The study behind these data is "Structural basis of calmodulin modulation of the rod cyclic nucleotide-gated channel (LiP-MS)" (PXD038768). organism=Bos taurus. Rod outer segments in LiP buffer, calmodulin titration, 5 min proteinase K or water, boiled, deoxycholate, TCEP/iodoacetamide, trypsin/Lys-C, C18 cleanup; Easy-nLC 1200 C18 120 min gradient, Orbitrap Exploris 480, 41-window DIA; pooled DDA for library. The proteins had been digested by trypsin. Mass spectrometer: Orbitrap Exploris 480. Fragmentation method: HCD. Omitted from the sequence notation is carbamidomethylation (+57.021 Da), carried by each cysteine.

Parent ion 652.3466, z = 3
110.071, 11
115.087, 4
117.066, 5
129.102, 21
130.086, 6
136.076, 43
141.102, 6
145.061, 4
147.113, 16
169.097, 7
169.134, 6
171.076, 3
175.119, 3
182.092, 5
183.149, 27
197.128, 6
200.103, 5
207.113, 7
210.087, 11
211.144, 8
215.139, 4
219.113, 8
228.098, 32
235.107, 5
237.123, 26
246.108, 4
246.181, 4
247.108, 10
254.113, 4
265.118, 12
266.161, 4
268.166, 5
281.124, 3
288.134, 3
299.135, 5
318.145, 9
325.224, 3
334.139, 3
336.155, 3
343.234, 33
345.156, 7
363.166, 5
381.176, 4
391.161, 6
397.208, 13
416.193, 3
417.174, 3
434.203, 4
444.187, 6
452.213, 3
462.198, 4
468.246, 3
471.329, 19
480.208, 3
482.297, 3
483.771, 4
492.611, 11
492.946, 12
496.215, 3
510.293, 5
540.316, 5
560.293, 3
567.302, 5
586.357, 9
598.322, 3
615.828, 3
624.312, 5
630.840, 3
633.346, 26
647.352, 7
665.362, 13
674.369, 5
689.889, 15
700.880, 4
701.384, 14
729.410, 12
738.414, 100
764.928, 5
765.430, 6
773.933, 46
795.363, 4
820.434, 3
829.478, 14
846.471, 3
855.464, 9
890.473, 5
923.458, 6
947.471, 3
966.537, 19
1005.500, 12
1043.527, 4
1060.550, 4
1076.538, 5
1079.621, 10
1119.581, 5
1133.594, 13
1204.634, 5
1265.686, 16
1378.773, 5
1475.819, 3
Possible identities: {"GSTYAPIGEIHKDDKPVK": 0.99}
Chemical formula: C87H139N23O28 | Monoisotopic mass: 1954.0160 Da | Error: +1.0 ppm | Intensity explained: 75% | Bonds covered: 15 of 17 | Protein's organism: Bos taurus | Observed mass: 1954.018 Da | Cleavage: one end was not made by the enzyme
Assignments: 147.11 (y(1)), 246.18 (y(2)), 343.23 (y(3)), 471.33 (y(4)), 586.36 (y(5)), 701.38 (y(6)), 829.48 (y(7)), 966.54 (y(8)), 483.77 (y(8)^2+), 1079.62 (y(9)), 540.32 (y(9)^2+), 1265.69 (y(11)), 633.35 (y(11)^2+), 1378.77 (y(12)), 689.89 (y(12)^2+), 1475.82 (y(13)), 738.41 (y(13)^2+), 773.93 (y(14)^2+), 855.46 (y(15)^2+), 145.06 (b(2)), 246.11 (b(3)), 480.21 (b(5)), 129.10 (y(1)-18), 130.09 (y(1)-17), 325.22 (y(3)-18), 729.41 (y(13)-18^2+), 764.93 (y(14)-18^2+), 228.10 (b(3)-18), 391.16 (b(4)-18), 462.20 (b(5)-18), 117.07 (a(2)), 452.21 (a(5)), 141.10 (internal AP-28), 169.10 (internal AP), 169.13 (internal PV-28), 183.15 (internal PI-28), 197.13 (internal PV), 207.11 (internal YA-28), 211.14 (internal PI), 235.11 (internal YA), 237.12 (internal TY-28), 247.11 (internal TY-18), 265.12 (internal TY), 266.16 (internal HK), 268.17 (internal PIG), 318.15 (internal TYA-18), 336.16 (internal TYA), 397.21 (internal PIGE), 496.22 (internal HKDD), 510.29 (internal PIGEI), 647.35 (internal PIGEIH), 110.07 (imm H), 136.08 (imm Y), 765.43 (y(14)-18^2+ isotope)